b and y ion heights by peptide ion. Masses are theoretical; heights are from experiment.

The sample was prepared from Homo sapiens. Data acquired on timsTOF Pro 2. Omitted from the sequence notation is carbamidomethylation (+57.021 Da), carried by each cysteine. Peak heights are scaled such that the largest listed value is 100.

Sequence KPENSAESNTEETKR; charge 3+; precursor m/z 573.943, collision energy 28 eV
[
(404.262, 53) = y3
(469.241, 46) = b4
(533.304, 43) = y4
(547.260, 79) = y9++
(556.273, 45) = b5
(627.310, 65) = b6
(662.347, 75) = y5
(683.316, 78) = y12++
(747.837, 74) = y13++
(756.352, 56) = b7
(763.394, 55) = y6
(796.363, 100) = y14++
(843.384, 42) = b8
(877.437, 70) = y7
(957.427, 67) = b9
(964.469, 31) = y8
(1058.475, 37) = b10
]

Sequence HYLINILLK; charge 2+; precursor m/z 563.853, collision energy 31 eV
[
(414.214, 63) = b3
(527.298, 100) = b4
(600.408, 65) = y5
(641.341, 70) = b5
(754.425, 85) = b6
(826.576, 50) = y7
(867.509, 56) = b7
(980.593, 26) = b8
(989.639, 47) = y8
]

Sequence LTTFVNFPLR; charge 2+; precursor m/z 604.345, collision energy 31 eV
[
(385.256, 74) = y3
(463.255, 3) = b4
(532.324, 26) = y4
(562.324, 21) = b5
(646.367, 100) = y5
(745.436, 76) = y6
(892.504, 76) = y7
(993.552, 90) = y8
(1094.599, 19) = y9
]

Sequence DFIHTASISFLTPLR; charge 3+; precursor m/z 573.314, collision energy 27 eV
[
(288.203, 46) = y2
(300.197, 72) = y5++
(385.256, 100) = y3
(486.303, 49) = y4
(486.743, 59) = b9++
(513.246, 20) = b4
(599.388, 93) = y5
(667.343, 53) = b12++
(685.330, 55) = b6
(746.456, 37) = y6
(772.362, 52) = b7
(833.488, 26) = y7
(885.446, 61) = b8
(972.479, 50) = b9
(1119.547, 50) = b10
]

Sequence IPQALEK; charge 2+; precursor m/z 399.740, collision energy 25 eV
[
(389.239, 49) = y3
(410.240, 50) = b4
(460.277, 77) = y4
(588.335, 72) = y5
(685.388, 100) = y6
]

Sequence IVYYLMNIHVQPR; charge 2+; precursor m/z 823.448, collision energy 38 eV
[
(272.172, 72) = y2
(376.223, 77) = b3
(400.230, 17) = y3
(499.299, 97) = y4
(539.286, 70) = b4
(636.358, 90) = y5
(652.370, 63) = b5
(749.442, 100) = y6
(783.411, 66) = b6
(863.485, 79) = y7
(897.454, 38) = b7
(994.525, 82) = y8
(1010.538, 68) = b8
(1107.609, 50) = y9
(1147.597, 62) = b9
(1374.724, 22) = b11
(1433.736, 46) = y11
]

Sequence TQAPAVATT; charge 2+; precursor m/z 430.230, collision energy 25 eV
[
(398.203, 74) = b4
(469.241, 81) = b5
(559.309, 96) = y6
(568.309, 88) = b6
(630.346, 54) = y7
(639.346, 100) = b7
]

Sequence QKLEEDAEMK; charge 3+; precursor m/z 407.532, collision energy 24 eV
[
(278.153, 51) = y2
(370.245, 100) = b3
(407.196, 86) = y3
(478.233, 50) = y4
(546.766, 87) = y9++
(593.260, 49) = y5
(628.330, 16) = b5
(722.303, 36) = y6
(851.345, 61) = y7
(964.429, 61) = y8
]

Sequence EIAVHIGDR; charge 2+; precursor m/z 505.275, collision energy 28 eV
[
(243.134, 29) = b2
(314.171, 35) = b3
(347.167, 34) = y3
(460.251, 68) = y4
(550.298, 26) = b5
(597.310, 100) = y5
(663.382, 20) = b6
(696.379, 23) = y6
(767.416, 45) = y7
]

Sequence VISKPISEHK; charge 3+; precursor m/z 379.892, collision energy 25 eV
[
(284.172, 44) = y2
(500.246, 50) = y4
(613.330, 21) = y5
(710.383, 100) = y6
(838.478, 64) = y7
(925.510, 41) = y8
]

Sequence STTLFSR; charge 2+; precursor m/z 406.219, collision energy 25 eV
[
(262.151, 82) = y2
(409.219, 87) = y3
(522.303, 53) = y4
(623.351, 100) = y5
(724.399, 63) = y6
]

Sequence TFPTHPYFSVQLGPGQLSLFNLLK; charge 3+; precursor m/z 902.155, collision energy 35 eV
[
(249.123, 53) = b2
(373.281, 41) = y3
(487.324, 29) = y4
(589.287, 75) = b10++
(615.366, 54) = y11++
(634.392, 35) = y5
(643.877, 75) = y12++
(653.317, 75) = b11++
(700.419, 53) = y13++
(709.859, 50) = b12++
(738.370, 54) = b13++
(747.476, 18) = y6
(764.448, 100) = y14++
(834.508, 49) = y7
(935.978, 41) = b17++
(947.592, 28) = y8
(979.494, 35) = b18++
(1036.036, 33) = b19++
(1061.091, 64) = y19++
(1075.651, 13) = y9
(1132.672, 25) = y10
(1177.568, 24) = b10
(1223.134, 25) = b22++
(1228.670, 27) = y22++
(1229.725, 20) = y11
(1286.747, 17) = y12
(1305.626, 12) = b11
(1399.831, 33) = y13
(1475.732, 16) = b13
]

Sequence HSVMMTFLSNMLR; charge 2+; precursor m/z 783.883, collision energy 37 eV
[
(324.167, 78) = b3
(455.207, 74) = b4
(586.248, 58) = b5
(620.318, 74) = y5
(687.295, 72) = b6
(733.403, 75) = y6
(834.364, 75) = b7
(880.471, 70) = y7
(947.448, 100) = b8
(981.519, 95) = y8
(1034.480, 60) = b9
(1112.559, 52) = y9
(1243.600, 42) = y10
(1342.668, 28) = y11
(1429.700, 53) = y12
]